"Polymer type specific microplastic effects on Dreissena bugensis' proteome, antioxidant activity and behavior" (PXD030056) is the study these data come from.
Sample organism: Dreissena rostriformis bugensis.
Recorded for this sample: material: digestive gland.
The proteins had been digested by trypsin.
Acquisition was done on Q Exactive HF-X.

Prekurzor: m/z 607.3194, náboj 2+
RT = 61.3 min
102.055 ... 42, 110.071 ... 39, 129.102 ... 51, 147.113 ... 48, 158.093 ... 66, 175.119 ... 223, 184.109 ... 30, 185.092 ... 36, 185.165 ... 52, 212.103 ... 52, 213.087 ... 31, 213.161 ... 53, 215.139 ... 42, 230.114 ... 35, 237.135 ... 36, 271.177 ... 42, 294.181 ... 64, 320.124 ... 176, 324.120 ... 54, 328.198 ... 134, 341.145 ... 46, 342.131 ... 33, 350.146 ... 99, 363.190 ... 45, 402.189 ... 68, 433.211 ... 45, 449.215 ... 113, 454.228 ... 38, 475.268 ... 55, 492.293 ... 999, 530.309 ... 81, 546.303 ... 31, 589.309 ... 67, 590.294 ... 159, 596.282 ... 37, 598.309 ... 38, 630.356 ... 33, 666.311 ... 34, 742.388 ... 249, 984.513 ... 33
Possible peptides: {"QTEIPDHVFK": 0.90}
PTMs: none
Molecular formula: C55H84N14O17
Monoisotopic mass: 1212.6139 Da
Mass error: +8.5 ppm
Explained intensity: 34%
Cleavages seen: 5 of 9
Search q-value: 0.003
Assignments: y6 (742.388) | internal PDHV (449.215) | internal PDH (350.146) | y4 (530.309) | b7-H2O²⁺ (402.189) | y2 (294.181) | b2-H2O (212.103) | y1-H2O (129.102) | y1 (147.113) | b3-H2O (341.145) | imm E (102.055) | imm H (110.071) | b4-H2O (454.228) | precursor-H2O²⁺ (598.309) | internal PDHVF (596.282) | b2 (230.114) | b6-H2O (666.311) | y8 (984.513) | b3-NH3 (342.131) | b2-NH3 (213.087)